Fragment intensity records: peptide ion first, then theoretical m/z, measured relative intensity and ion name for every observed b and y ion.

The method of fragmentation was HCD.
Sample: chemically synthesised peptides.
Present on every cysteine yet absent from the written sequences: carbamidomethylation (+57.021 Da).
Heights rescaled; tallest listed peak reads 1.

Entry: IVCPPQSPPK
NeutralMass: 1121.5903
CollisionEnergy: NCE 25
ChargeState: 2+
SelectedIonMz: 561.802
mz: [147.113,213.160,327.184,341.218,373.190,375.711,428.250,455.726,505.260,653.362,750.414,782.387,910.445,1009.514]
ab: [0.01,0.22,0.02,0.04,0.40,0.04,0.02,1.00,0.05,0.06,0.78,0.01,0.46,0.02]
assignment: ["y1+","b2+","y6++","y3+","b3+","y7++","y4+","y8++","y9++","y6+","y7+","b7+","y8+","y9+"]

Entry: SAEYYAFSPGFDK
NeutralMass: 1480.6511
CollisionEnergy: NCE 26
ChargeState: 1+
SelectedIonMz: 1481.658
mz: [262.140,288.119,409.208,451.182,466.230,563.282,614.246,650.314,685.283,797.383,832.351,868.420,919.383,1031.483,1073.457,1194.547,1220.526,1323.589,1335.553]
ab: [0.01,0.02,0.02,0.04,0.02,1.00,0.04,0.51,0.07,0.22,0.07,0.18,0.09,0.10,0.01,0.07,0.03,0.02,0.02]
assignment: ["y2+","b3+","y3+","b4+","y4+","y5+","b5+","y6+","b6+","y7+","b7+","y8+","b8+","y9+","b10+","y10+","b11+","y11+","b12+"]

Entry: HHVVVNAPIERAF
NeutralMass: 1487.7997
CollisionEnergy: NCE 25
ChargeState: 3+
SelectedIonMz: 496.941
mz: [166.086,237.135,275.125,286.669,343.690,366.706,374.194,379.209,393.224,402.224,427.735,473.262,522.267,572.330,635.351,686.373,732.404,757.410,803.441,917.484]
ab: [0.02,0.04,0.08,0.06,0.59,1.00,0.07,0.34,0.03,0.09,0.02,0.20,0.18,0.19,0.25,0.26,0.94,0.32,0.08,0.05]
assignment: ["y1+","b4++","b2+","b5++","b6++","y6++","b3+","b7++","y3+","y7++","b8++","b4+","y4+","b5+","y5+","b6+","y6+","b7+","y7+","y8+"]

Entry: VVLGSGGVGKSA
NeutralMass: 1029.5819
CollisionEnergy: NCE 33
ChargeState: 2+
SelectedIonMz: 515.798
mz: [177.087,199.144,288.161,305.182,312.228,331.677,360.188,362.203,369.250,456.282,461.272,518.293,570.325,575.315,662.347,669.393,719.368]
ab: [0.27,0.11,0.06,0.27,0.17,0.07,0.01,0.75,0.07,0.02,0.12,0.17,0.03,0.28,0.28,0.02,1.00]
assignment: ["y2+","b2+","y7++","y3+","b3+","y8++","y9++","y4+","b4+","b5+","y5+","y6+","b7+","y7+","y8+","b8+","y9+"]

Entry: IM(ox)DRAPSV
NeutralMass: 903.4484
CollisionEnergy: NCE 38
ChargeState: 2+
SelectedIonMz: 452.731
mz: [118.086,205.118,261.127,266.631,302.171,373.208,529.309,532.255,603.292,644.336,700.345,787.377,791.372]
ab: [0.38,0.10,0.06,0.12,0.42,0.10,0.48,0.33,0.46,1.00,0.42,0.15,0.81]
assignment: ["y1+","y2+","b2+","b4++","y3+","y4+","y5+","b4+","b5+","y6+","b6+","b7+","y7+"]

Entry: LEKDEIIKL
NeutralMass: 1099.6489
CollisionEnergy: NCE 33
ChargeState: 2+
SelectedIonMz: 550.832
mz: [132.102,243.134,260.197,373.281,429.768,486.256,494.290,615.298,615.408,728.383,730.435,841.467,858.529,987.572]
ab: [0.69,0.62,1.00,0.15,0.23,0.62,0.38,0.46,0.15,0.92,0.23,0.46,0.62,0.38]
assignment: ["y1+","b2+","y2+","y3+","y7++","b4+","y8++","b5+","y5+","b6+","y6+","b7+","y7+","y8+"]

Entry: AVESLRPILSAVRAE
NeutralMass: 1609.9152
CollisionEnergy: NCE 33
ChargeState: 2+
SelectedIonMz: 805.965
mz: [148.060,171.113,300.155,387.187,632.336,656.391,696.920,732.438,745.420,955.557,1137.663,1236.731]
ab: [0.09,0.27,0.09,0.09,0.09,0.91,0.64,0.18,0.09,1.00,0.18,0.09]
assignment: ["y1+","b2+","b3+","b4+","y6+","y12++","b13++","b14++","y7+","y9+","b11+","b12+"]